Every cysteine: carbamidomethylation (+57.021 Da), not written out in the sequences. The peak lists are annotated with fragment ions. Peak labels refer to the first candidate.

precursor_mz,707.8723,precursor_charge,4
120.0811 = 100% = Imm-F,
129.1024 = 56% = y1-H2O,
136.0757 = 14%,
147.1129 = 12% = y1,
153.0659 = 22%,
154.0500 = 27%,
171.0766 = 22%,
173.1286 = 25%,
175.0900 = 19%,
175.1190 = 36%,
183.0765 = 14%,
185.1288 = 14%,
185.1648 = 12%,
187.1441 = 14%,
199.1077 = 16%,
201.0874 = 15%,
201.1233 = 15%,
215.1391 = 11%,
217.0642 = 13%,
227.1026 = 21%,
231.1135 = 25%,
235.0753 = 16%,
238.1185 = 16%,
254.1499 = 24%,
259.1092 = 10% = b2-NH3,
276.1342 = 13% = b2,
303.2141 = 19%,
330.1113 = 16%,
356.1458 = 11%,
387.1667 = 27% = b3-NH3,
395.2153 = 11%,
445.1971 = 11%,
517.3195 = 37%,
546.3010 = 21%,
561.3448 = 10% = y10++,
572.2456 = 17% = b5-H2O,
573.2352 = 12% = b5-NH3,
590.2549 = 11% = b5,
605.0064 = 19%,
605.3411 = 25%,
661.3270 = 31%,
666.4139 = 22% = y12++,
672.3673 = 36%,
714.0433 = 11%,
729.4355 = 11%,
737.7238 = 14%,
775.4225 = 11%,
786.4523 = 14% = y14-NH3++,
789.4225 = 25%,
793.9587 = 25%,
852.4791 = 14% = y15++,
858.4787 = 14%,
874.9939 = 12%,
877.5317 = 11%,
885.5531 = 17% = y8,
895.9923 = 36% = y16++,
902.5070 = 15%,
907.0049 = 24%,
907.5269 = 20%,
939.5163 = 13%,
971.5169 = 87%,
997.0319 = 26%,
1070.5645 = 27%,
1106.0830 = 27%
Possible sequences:
1) QFQADFTSLSDQEPLHVAQALQKVK (strong)
PTMs: none; Molecular formula: C126H198N34O40; Calculated mass: 2827.4505 Da; Explained intensity: 27%; Cleavages seen: 8 of 24; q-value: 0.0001; Organism: Homo sapiens; Neutral mass: 2827.460 Da; Order not fixed by the main ion series: Q1-F2, Q3-D5, F6-L9, D11-E13, P14-L15, H16-V17, A18-V24

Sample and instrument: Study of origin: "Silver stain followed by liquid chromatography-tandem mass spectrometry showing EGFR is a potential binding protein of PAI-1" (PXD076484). Taxon: Homo sapiens. Protease: trypsin. Spectra were recorded on Q Exactive Plus using HCD fragmentation.